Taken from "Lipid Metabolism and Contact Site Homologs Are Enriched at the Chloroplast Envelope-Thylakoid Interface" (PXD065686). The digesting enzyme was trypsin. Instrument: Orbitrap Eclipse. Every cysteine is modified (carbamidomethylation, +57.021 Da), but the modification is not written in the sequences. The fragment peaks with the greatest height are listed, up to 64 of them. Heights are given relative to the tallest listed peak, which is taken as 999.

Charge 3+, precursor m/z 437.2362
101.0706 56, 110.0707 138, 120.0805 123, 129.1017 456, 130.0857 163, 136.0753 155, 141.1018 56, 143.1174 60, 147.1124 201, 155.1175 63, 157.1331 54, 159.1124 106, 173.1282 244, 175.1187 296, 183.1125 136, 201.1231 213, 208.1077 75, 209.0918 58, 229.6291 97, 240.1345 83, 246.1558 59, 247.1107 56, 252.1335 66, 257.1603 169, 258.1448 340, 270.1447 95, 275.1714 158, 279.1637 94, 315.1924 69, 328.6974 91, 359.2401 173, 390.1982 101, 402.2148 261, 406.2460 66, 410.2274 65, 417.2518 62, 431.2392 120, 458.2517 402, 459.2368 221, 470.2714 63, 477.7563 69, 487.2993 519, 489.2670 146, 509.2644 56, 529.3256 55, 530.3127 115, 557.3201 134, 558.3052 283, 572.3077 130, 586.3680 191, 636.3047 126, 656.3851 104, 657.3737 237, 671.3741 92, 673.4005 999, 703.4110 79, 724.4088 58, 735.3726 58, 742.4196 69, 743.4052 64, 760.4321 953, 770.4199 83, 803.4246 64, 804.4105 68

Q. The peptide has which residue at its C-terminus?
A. Lysine (K).

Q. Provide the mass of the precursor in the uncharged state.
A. 1308.687 Da, the result of (m/z minus 1.00728) times 3.

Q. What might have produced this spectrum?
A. QPLHVVM(ox)VDQK, 99%

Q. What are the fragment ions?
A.
* 101.0706 = a1
* 110.0707 = imm(H)
* 129.1017 = y1-H2O
* 130.0857 = y1-NH3
* 147.1124 = y1
* 208.1077 = b2-H2O
* 209.0918 = b2-NH3
* 229.6291 = b4-H2O^2
* 257.1603 = y2-H2O
* 258.1448 = y2-NH3
* 275.1714 = y2
* 279.1637 = b5-H2O^2
* 328.6974 = b6-H2O^2
* 390.1982 = y3
* 402.2148 = b7-H2O^2
* 458.2517 = b4-H2O
* 459.2368 = b4-NH3
* 489.2670 = y4
* 509.2644 = b9-H2O^2
* 557.3201 = b5-H2O
* 558.3052 = b5-NH3
* 572.3077 = y5-CH4SO
* 636.3047 = y5
* 656.3851 = b6-H2O
* 657.3737 = b6-NH3
* 671.3741 = y6-CH4SO
* 735.3726 = y6
* 803.4246 = b7-H2O
* 804.4105 = b7-NH3

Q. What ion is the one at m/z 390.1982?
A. m/z 390.1982 is identified as y3, representing the last 3 residues (DQK), charge 1+.

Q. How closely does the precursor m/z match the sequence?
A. Computed m/z 437.2359, giving +0.6 ppm error.

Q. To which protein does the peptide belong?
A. AAA+ ATPase domain-containing protein (KIW84_061102, A0A9D5A688, Pisum sativum), residues 258 to 268 (other genes whose proteins hold it: 1).

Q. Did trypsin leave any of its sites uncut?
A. The peptide contains none.